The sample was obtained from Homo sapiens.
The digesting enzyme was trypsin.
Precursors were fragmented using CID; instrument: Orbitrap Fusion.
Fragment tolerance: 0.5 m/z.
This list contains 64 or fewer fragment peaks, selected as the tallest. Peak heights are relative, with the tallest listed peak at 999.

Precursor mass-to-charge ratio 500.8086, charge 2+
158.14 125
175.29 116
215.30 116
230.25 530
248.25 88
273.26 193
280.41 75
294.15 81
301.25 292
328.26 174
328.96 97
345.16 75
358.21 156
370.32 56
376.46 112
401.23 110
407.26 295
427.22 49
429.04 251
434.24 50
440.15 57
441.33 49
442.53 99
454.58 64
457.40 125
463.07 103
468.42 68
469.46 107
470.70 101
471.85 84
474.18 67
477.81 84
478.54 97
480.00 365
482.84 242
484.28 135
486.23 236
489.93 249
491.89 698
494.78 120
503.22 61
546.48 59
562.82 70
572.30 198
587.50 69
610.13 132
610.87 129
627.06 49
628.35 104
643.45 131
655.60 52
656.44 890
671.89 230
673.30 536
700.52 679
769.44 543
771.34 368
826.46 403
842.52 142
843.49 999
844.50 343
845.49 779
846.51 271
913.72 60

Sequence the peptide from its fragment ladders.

The neutral mass is 999.603 Da for the 2+ precursor at m/z 500.8086.

We read the y series from the C-terminus, starting from water plus a proton (19.018):
y? 345.16: +326.14 = maybe Y + Y
y? 572.30: +227.14 = a gap consistent with A + R, or L/I + N, or Q + V
y? 643.45: +71.15 = A
y? 700.52: +57.07 = G
MH+ exceeds the last y ion by 300.09, corresponding to A with the terminal +229.16

b ions in order from the N-terminus, measured from a proton (1.007):
b1 301.25: +300.24 = A with the terminal +229.16
b2 358.21: +56.96 = G
b? 486.23: +128.02 = a gap consistent with Q, or A + G
b? 656.44: +170.21 = a gap consistent with A + V, or G + L/I
b? 769.44: +113.00 = L/I
b? 826.46: +57.02 = G
Beyond the last b ion, up to the whole peptide (MH+, less water): 156.14 = R

The complement of y 572.30 lies 56.91 from b 486.23: G

Result: (tmt)-AGAG[gap 170.21]LGR, incomplete where a mass is shown. Mass does not tell L from I, so L stands for either.

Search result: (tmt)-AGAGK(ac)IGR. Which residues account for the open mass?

K(ac) weighs 170.106, for the gap of 170.21.
Whole peptide: calculated 999.603 Da, measured 999.603.

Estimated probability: 98%
Ions assigned:
y3	345.16
y5	572.30
y6	643.45
y7	700.52
b1	301.25
b2	358.21
b4	486.23
b5	656.44
b6	769.44
b7	826.46
a1	273.26
a3	401.23
a5	628.35
precursor-18^2+	491.89